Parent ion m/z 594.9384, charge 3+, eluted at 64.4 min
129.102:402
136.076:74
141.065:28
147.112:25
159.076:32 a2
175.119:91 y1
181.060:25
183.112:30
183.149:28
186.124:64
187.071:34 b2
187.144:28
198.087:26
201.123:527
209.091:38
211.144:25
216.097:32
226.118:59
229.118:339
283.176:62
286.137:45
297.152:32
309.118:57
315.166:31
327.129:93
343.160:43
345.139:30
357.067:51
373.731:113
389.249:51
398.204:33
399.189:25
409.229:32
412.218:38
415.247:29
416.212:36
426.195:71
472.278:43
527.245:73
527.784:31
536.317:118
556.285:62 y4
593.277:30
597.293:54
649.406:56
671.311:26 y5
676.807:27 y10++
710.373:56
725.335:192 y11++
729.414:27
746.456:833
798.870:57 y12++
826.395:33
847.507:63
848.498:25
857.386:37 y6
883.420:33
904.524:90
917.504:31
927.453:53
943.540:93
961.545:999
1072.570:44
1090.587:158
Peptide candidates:
#1 ADFPSRHDWDSFFR, strong, 90%
Calculated monoisotopic mass: 1781.7910 Da
Matched intensity: 9%
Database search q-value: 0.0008
Precursor neutral mass: 1781.793 Da
Order not fixed by the main ion series: A1-D2, S5-D8, S11-F13
Another precursor seems to contribute: VEGGTPLFTLR [z=2] - 229.118 -> b2, 286.137 -> b3, 343.160 -> b4, 389.249 -> y3, 536.317 -> y4, 649.406 -> y5, 746.456 -> y6, 847.507 -> y7, 904.524 -> y8, 961.545 -> y9, 1090.587 -> y10

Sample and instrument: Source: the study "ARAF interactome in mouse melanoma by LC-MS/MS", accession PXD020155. Sample source (organism): Mus musculus. The sample: strain: NRAS-mutated mouse melanoma cells; material: cultured melanoma cells; medium: HAM F-12 with 10% fetal bovine serum; extract: anti-ARAF immunoprecipitation, on-bead tryptic digest. Protease for the digest: trypsin. For these measurements the instrument was Q Exactive HF-X and fragmentation was done by HCD.